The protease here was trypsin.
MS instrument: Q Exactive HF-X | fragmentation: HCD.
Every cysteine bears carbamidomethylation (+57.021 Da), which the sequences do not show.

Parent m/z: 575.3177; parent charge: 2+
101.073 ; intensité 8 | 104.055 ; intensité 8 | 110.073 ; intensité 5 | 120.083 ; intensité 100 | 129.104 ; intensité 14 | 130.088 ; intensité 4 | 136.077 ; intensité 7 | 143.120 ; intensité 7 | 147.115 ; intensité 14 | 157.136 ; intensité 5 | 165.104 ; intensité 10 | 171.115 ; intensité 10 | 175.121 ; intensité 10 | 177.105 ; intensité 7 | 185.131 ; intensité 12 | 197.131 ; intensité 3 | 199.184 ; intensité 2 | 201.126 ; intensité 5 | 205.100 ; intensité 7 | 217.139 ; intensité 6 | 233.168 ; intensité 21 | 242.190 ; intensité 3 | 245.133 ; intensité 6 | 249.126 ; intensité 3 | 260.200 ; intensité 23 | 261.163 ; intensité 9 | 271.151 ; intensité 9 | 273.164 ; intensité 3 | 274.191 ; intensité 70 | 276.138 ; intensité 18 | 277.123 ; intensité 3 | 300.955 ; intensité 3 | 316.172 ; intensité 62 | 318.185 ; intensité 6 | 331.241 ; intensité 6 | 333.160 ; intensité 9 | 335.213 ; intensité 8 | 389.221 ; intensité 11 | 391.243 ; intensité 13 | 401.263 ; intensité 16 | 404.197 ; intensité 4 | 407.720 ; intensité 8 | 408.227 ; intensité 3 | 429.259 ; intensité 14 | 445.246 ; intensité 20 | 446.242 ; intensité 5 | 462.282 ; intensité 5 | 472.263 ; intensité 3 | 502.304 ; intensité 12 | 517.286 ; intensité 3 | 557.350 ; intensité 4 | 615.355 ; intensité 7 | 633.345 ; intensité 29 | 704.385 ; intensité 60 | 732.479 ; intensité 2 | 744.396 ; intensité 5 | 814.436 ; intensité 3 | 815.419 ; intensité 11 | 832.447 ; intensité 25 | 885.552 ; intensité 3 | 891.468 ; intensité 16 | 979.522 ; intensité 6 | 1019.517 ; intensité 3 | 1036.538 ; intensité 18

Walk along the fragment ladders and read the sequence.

The precursor ion at m/z 575.3177 carries charge 2+, so its neutral mass is 1148.621 Da.

y ions in order from the C-terminus, measured from water plus a proton (19.018):
y1 175.121: +156.103 = R
y2 274.191: +99.070 = V
y3 389.221: +115.030 = D
y4 502.304: +113.083 = L/I
y5 633.345: +131.041 = M
y6 704.385: +71.040 = A
y7 832.447: +128.062 = Q
y8 979.522: +147.075 = F
y9 1036.538: +57.016 = G
Intact peptide (MH+) less the final y ion: 113.09 = L/I

b series, read from the N-terminus, starting from a proton (1.007):
b2 171.115: +170.108 = tentatively A + V, or G + L/I, order unknown
b3 318.185: +147.070 = F
b4 446.242: +128.057 = Q
b5 517.286: +71.044 = A

Matched to LGFQAMIDVR, 1148.601 Da calc. The masses do not tell L from I, so that choice is not read from the ladders.

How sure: 99%
Matched peaks: 120.083 = F immonium; 274.191 = y2; 316.172 = int. AMI; 704.385 = y6; 633.345 = y5; 832.447 = y7; 1036.538 = y9; 276.138 = int. FQ; 502.304 = y4; 389.221 = y3; 815.419 = y7-NH3; 175.121 = y1; 171.115 = b2; 333.160 = int. GFQ; 101.073 = Q immonium; 407.720 = y7-H2O++; 104.055 = M immonium; 177.105 = int. GF-CO; 143.120 = a2; 205.100 = int. GF; 318.185 = b3; 217.139 = int. MI-CO; 979.522 = y8; 245.133 = int. MI; 446.242 = b4; 404.197 = int. GFQA; 517.286 = b5; 1019.517 = y9-NH3; 814.436 = y7-H2O